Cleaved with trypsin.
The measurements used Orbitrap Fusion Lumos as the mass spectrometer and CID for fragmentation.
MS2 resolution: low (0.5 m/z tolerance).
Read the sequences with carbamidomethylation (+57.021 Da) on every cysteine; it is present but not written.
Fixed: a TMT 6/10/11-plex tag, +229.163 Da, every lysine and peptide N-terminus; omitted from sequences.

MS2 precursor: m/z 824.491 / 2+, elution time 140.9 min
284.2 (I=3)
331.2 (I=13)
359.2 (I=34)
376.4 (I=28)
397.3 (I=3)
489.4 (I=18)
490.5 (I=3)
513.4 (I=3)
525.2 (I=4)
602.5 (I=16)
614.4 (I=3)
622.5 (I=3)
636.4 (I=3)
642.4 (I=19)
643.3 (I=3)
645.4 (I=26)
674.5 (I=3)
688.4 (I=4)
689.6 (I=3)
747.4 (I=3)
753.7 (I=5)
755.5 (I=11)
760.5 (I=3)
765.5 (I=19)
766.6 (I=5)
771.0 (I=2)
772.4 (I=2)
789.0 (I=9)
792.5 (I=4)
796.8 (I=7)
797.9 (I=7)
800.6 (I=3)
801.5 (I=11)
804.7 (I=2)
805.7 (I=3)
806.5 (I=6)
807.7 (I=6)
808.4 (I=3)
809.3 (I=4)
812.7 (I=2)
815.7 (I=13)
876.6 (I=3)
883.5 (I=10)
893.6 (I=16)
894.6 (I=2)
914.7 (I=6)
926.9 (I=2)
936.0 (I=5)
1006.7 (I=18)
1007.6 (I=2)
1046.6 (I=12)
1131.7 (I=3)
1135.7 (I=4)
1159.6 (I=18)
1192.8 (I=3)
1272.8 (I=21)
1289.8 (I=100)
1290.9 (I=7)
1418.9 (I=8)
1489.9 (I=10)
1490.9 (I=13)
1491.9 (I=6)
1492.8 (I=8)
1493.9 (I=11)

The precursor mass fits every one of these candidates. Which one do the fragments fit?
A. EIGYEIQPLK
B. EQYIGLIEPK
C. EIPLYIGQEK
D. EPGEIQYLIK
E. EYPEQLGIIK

Final answer: D, EPGEIQYLIK.

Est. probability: 99%
Fragment ions:
* 331.2 = a1
* 359.2 = b1
* 376.4 = y1
* 489.4 = y2
* 490.5 = y2 isotope
* 513.4 = b3
* 602.5 = y3
* 614.4 = a4
* 642.4 = b4
* 643.3 = b4 isotope
* 645.4 = y9++
* 755.5 = b5
* 765.5 = y4
* 766.6 = y4 isotope
* 815.7 = precursor-H2O++
* 876.6 = y5-NH3
* 883.5 = b6
* 893.6 = y5
* 894.6 = y5 isotope
* 1006.7 = y6
* 1007.6 = y6 isotope
* 1046.6 = b7
* 1131.7 = a8
* 1135.7 = y7
* 1159.6 = b8
* 1192.8 = y8
* 1272.8 = b9
* 1289.8 = y9
* 1290.9 = y9 isotope